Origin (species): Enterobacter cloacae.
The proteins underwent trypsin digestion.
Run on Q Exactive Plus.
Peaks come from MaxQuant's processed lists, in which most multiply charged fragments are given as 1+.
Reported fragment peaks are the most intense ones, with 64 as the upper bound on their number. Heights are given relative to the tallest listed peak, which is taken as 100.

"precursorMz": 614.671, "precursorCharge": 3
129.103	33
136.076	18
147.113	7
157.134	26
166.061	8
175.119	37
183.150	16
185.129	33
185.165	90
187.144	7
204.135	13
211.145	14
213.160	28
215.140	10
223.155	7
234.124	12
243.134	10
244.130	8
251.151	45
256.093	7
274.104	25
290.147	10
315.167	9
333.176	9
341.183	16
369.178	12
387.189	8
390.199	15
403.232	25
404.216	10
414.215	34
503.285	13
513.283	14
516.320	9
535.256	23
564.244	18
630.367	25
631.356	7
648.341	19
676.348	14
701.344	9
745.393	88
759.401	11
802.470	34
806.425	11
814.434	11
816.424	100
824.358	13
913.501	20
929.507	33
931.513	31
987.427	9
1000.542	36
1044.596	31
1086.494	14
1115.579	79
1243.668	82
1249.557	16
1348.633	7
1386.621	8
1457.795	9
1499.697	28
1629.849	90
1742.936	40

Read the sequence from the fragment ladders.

Precursor m/z 614.671, charge 3+, neutral mass 1840.991 Da.

For the y series, read from the C-terminus and start from water plus a proton (19.018):
y1 175.119: +156.101 = R
y2 290.147: +115.028 = D
y3 403.232: +113.085 = L/I
y4 516.320: +113.088 = L/I
y6 759.401: +243.081 = possibly D + Q, or E + N, or G + W
y7 816.424: +57.023 = G
y8 929.507: +113.083 = L/I
y9 1000.542: +71.035 = A
y10 1115.579: +115.037 = D
y11 1243.668: +128.089 = K
y13 1457.795: +214.127 = possibly L/I + T
y15 1629.849: +172.054 = possibly D + G
y16 1742.936: +113.087 = L/I
Subtract the last y ion from the whole peptide (MH+): 99.06 = V

b series from the N-terminal end, starting value H+ (1.007):
b2 213.160: +212.153 = possibly L/I + V
b? 913.501: +700.341 = an unread stretch

These steps get as far as VL<172.054><214.127>KDALG<243.081>LLDR, leaving the gaps open. Leu and Ile weigh the same, so both are written L.

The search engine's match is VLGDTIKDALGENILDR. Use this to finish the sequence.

172.054 Da is GD, whose residues add up to 172.048.
214.127 Da is TI, whose residues add up to 214.132.
243.081 Da is EN, whose residues add up to 243.086.
Total: 1840.989 Da calculated, 1840.991 Da from the precursor.

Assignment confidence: high, 99%
Matched peaks:
816.424 y7
185.165 a2
1629.849 y15
1243.668 y11
1115.579 y10
1742.936 y16
175.119 y1
1000.542 y9
929.507 y8
185.129 internal AL
213.160 b2
157.134 internal AL-CO
274.104 internal GDT
403.232 y3
913.501 b9
759.401 y6
806.425 y15-H2O++
290.147 y2
215.140 internal TI
315.167 internal KDA
516.320 y4
1457.795 y13
387.189 internal LGDT
244.130 internal KD
256.093 internal GDT-H2O
187.144 internal TI-CO